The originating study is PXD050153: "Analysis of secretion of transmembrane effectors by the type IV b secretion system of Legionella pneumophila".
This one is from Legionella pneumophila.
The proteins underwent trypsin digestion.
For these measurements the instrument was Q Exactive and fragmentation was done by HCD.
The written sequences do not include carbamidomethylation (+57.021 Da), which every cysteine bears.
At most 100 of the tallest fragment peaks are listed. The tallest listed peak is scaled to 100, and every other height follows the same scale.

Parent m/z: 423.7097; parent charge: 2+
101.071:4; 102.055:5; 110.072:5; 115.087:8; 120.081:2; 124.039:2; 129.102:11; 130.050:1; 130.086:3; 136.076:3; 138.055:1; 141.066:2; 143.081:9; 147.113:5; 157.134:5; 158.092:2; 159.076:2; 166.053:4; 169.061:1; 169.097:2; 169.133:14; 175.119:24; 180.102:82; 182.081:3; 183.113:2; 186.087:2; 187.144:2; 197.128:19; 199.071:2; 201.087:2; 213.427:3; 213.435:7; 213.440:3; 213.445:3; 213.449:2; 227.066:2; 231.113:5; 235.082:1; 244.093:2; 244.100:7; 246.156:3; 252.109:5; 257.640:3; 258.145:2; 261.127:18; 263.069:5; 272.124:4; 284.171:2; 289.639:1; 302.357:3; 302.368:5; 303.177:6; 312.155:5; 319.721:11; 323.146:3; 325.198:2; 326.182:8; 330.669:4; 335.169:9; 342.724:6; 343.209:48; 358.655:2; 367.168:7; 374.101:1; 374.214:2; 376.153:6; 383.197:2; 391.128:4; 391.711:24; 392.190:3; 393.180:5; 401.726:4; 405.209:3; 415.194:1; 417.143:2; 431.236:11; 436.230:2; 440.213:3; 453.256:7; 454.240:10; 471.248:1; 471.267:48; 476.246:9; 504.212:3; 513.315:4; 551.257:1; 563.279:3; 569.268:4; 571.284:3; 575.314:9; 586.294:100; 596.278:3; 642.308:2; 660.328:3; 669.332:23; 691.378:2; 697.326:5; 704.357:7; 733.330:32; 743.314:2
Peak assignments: 101.07 is immonium Q | 158.09 is y1-NH3 | 169.10 is internal-PA | 175.12 is y1 | 197.13 is b2-CH4SO | 244.09 is internal-DQ | 246.16 is y2 | 261.13 is b2 | 263.07 is internal-M[+15.9949]D | 312.16 is b3-CH4SO | 325.20 is y3-H2O | 326.18 is y3-NH3 | 335.17 is y6-CH4SO^2 | 343.21 is y3 | 358.66 is y6-NH3^2 | 367.17 is y6^2 | 376.15 is b3 | 391.13 is internal-M[+15.9949]DQ | 391.71 is precursor-CH4SO^2 | 415.19 is precursor-NH3^2 | 440.21 is b4-CH4SO | 453.26 is y4-H2O | 454.24 is y4-NH3 | 471.27 is y4 | 504.21 is b4 | 569.27 is y5-NH3 | 586.29 is y5 | 669.33 is y6-CH4SO | 733.33 is y6
Peptide call: LM[+15.9949]DQPAR
Certainty: secure, 99%
Not ruled out: n/a
Elemental formula: C34H59N11O12S
Error: -2.0 ppm
Share of listed intensity explained: 55%
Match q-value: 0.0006
Protein match: UPF0114 protein C3928_09480 (C3928_09480, A0A0C9NXX9)
Location: 162-168
Species: Legionella pneumophila
Neutral mass: 845.405 Da